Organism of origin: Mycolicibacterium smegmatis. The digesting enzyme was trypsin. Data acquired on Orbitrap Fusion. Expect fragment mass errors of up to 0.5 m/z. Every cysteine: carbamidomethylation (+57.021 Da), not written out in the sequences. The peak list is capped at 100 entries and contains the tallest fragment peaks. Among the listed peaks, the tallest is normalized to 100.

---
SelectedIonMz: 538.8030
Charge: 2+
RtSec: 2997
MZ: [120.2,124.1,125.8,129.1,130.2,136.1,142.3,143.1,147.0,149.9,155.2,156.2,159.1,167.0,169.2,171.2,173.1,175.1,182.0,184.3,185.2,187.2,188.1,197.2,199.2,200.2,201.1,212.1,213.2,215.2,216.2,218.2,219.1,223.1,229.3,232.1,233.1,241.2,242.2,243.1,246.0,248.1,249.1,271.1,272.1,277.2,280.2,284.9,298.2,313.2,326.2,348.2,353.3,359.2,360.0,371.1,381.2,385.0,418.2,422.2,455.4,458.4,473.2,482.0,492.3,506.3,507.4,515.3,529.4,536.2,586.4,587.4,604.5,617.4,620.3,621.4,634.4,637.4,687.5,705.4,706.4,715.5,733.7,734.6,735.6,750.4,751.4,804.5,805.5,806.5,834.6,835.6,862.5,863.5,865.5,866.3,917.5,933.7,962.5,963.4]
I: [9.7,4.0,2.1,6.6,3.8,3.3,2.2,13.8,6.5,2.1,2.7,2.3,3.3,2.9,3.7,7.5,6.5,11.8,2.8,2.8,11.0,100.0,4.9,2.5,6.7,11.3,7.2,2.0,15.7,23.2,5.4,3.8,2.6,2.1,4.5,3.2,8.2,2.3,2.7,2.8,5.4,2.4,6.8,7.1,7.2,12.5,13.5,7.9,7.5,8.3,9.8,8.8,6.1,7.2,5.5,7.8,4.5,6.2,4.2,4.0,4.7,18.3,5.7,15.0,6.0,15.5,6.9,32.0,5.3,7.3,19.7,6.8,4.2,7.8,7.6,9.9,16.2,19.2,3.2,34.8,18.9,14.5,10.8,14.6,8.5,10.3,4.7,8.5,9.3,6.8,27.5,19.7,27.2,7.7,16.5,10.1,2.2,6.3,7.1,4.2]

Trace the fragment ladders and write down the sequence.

Converting the precursor at m/z 538.8030 (2+) to neutral mass gives 1075.591 Da.

y series (read from the C-terminus; start 19.018, water plus a proton):
y1 147.0: +128.0 = K/Q
y2 218.2: +71.2 = A
y4 418.2: +200.0 = a gap, perhaps A + E, or L/I + S, or T + V
y5 515.3: +97.1 = P
y6 586.4: +71.1 = A
y7 715.5: +129.1 = E
y8 862.5: +147.0 = F
MH+ minus the last y ion: 214.1 = a gap, perhaps D + V, or L/I + T

Putting the steps together: <214.1>FEAP<200.0>A(K/Q). This is not a full sequence.

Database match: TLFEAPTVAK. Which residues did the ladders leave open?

214.1 Da is TL, whose residues add up to 214.132.
200.0 Da is TV, whose residues add up to 200.116.
Peptide mass: 1075.591 Da (calculated).

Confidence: 99%
Marked peaks: 147.0 (y1); 218.2 (y2); 418.2 (y4); 515.3 (y5); 586.4 (y6); 715.5 (y7); 862.5 (y8); 215.2 (b2); 129.1 (y1-H2O); 200.2 (y2-H2O); 197.2 (b2-H2O); 473.2 (b4-H2O); 187.2 (a2); 120.2 (imm. F); 587.4 (y6 isotope); 863.5 (y8 isotope)